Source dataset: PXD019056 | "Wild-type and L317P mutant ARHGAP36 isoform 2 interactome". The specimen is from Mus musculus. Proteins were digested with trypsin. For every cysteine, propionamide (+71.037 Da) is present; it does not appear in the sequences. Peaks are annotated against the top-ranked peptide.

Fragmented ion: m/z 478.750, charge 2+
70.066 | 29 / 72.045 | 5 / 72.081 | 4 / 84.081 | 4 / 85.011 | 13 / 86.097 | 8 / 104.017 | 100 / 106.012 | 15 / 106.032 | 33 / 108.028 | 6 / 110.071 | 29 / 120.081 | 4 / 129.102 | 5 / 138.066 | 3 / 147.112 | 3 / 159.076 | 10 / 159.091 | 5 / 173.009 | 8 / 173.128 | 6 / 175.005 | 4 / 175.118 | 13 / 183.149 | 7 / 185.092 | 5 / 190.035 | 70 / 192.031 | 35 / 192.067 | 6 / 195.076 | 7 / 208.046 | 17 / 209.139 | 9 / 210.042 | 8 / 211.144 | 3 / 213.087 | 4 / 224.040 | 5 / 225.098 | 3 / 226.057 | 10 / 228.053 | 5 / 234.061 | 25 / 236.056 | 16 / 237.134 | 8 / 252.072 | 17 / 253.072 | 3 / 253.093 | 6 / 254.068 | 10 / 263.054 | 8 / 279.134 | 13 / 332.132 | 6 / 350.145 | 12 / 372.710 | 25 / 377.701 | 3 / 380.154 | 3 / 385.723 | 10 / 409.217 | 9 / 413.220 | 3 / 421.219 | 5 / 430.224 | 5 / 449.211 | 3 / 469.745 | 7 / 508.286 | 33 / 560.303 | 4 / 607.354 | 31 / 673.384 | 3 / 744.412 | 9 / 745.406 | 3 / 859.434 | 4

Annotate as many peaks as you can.
70.066 → Imm-P
72.081 → Imm-V
110.071 → Imm-H
175.118 → y1+
185.092 → a2+
195.076 → b2-H2O+
213.087 → b2+
332.132 → b3-H2O+
350.145 → b3+
372.710 → y6++
409.217 → y3+
421.219 → y7-H2O++
430.224 → y7++
449.211 → b4+
469.745 → precursor-H2O++
508.286 → y4+
607.354 → y5+
744.412 → y6+
859.434 → y7+

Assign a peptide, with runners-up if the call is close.
PDHVVYAR (confidence 99%)

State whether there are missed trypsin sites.
No missed sites.

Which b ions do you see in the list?
b2, b3 and b4.

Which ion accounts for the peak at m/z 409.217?
Assignment for m/z 409.217: y3+, i.e. the last 3 residues (YAR), charge 1+.

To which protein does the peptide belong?
Caveolae-associated protein 1 (Cavin1, O54724), residues 305 to 312.